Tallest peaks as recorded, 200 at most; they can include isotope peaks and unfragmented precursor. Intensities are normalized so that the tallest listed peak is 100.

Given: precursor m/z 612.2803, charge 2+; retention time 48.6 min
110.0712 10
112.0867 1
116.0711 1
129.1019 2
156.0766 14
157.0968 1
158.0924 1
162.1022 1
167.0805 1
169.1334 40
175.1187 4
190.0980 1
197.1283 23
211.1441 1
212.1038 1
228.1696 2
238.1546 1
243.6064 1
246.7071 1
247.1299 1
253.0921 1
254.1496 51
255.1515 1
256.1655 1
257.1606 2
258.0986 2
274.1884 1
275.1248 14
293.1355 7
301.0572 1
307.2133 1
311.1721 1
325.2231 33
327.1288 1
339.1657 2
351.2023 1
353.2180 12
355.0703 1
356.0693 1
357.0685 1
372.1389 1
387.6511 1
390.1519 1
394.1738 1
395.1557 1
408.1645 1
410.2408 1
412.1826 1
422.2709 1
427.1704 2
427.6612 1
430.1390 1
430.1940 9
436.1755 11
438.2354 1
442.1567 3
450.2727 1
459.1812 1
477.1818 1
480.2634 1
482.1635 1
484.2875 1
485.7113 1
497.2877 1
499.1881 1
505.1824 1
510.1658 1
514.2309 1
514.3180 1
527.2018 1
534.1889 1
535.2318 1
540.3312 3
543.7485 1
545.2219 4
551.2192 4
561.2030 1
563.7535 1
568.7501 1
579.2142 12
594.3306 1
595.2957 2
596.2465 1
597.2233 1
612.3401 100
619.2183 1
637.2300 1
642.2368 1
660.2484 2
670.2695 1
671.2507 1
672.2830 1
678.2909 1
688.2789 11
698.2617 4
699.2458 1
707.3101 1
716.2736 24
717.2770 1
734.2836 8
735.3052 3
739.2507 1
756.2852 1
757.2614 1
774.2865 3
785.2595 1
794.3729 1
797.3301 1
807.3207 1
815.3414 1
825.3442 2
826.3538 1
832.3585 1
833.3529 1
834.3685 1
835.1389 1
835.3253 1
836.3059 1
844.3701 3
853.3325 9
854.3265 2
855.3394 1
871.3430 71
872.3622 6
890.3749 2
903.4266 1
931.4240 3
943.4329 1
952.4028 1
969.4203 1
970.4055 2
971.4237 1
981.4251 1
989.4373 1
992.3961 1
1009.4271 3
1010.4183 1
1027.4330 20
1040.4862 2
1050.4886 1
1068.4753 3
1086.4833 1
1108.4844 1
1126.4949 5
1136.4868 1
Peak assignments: y1 = 156.0766 | y2 = 293.1355 | y3 = 430.1940 | y4 = 545.2219 | y5 = 660.2484 | y6 = 774.2865 | y6(2+) = 387.6511 | y7 = 871.3430 | y7(2+) = 436.1755 | y8 = 970.4055 | y8(2+) = 485.7113 | y9 = 1027.4330 | y10 = 1126.4949 | y10(2+) = 563.7535 | b2 = 197.1283 | b3 = 254.1496 | b4 = 353.2180 | b5 = 450.2727 | b8 = 794.3729 | b9 = 931.4240 | b10 = 1068.4753 | y2-H2O = 275.1248 | y3-H2O = 412.1826 | y5-H2O = 642.2368 | y6-H2O = 756.2852 | y6-NH3 = 757.2614 | y7-H2O = 853.3325 | y7-H2O(2+) = 427.1704 | y7-NH3(2+) = 427.6612 | y8-H2O = 952.4028 | y9-H2O = 1009.4271 | y10-H2O = 1108.4844 | a2 = 169.1334 | a4 = 325.2231 | a9 = 903.4266 | a10 = 1040.4862 | int. VG-CO = 129.1019 | int. VG = 157.0968 | int. PN = 212.1038 | int. DH = 253.0921 | int. VGV = 256.1655 | int. VPN = 311.1721 | int. PND = 327.1288 | int. DHH = 390.1519 | int. PNDD = 442.1567 | int. NDDH = 482.1635 | int. PNDDH = 579.2142 | int. PNDDHH = 716.2736 | imm. H = 110.0712 | b3 13C = 255.1515 | int. PNDDHH 13C = 717.2770
Suggested sequence: PVGVPNDDHHH
How sure: high
Not ruled out: none in contention
Molecular formula: C52H74N18O17 | Theoretical neutral mass: 1222.5479 Da | Mass error: -1.5 ppm | Share of listed intensity explained: 67% | Protein's organism: Saccharomyces cerevisiae | Order not shown by the fragments: none

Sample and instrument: Organism of origin: Saccharomyces cerevisiae. Experimental condition: material: mitochondria. Enzyme: trypsin. Mass spectrometer: Orbitrap Exploris 480.